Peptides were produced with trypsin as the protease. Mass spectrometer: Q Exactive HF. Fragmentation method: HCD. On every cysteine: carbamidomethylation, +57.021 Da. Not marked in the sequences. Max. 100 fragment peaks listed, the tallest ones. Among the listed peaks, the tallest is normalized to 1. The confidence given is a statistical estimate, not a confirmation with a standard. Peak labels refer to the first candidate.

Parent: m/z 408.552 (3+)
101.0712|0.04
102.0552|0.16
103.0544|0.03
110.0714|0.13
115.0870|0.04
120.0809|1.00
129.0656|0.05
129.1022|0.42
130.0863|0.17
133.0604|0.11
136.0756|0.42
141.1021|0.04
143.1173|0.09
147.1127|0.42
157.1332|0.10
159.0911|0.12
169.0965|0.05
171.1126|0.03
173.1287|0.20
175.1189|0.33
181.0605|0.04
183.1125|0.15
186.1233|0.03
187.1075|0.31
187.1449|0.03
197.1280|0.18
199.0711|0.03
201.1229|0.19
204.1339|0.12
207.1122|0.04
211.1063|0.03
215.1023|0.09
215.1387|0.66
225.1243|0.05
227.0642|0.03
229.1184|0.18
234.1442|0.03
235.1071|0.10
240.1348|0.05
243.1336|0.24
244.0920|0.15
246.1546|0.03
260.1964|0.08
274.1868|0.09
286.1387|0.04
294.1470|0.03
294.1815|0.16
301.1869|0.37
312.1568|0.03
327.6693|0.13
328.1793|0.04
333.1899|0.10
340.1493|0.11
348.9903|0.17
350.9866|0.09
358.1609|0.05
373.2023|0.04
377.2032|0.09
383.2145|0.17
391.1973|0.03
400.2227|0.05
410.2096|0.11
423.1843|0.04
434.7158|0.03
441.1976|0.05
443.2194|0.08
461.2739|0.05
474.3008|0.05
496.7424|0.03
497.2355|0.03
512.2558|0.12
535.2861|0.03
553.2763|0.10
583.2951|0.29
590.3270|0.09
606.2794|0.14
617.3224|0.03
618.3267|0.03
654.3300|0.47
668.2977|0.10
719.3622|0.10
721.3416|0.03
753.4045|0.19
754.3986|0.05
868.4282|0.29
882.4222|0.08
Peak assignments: {"imm. E": 102.06, "imm. H": 110.07, "y1": 175.12, "a2": 215.14, "b2-H2O": 225.12, "b2": 243.13, "y2": 246.15, "int. DVA": 286.14, "y6(2+)": 327.67, "int. EID-H2O": 340.15, "int. EID": 358.16, "y7(2+)": 377.20, "y3": 383.21, "y8(2+)": 434.72, "y4": 512.26, "y5": 583.30, "y6": 654.33, "y7": 753.40, "y8": 868.43}
Hits:
- IEIDVAAEHAR (very high)
Modifications: none
Matched intensity: 32%
Backbone bonds with an ion: 9 of 10
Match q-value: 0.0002
Order taken from the database: I1-E2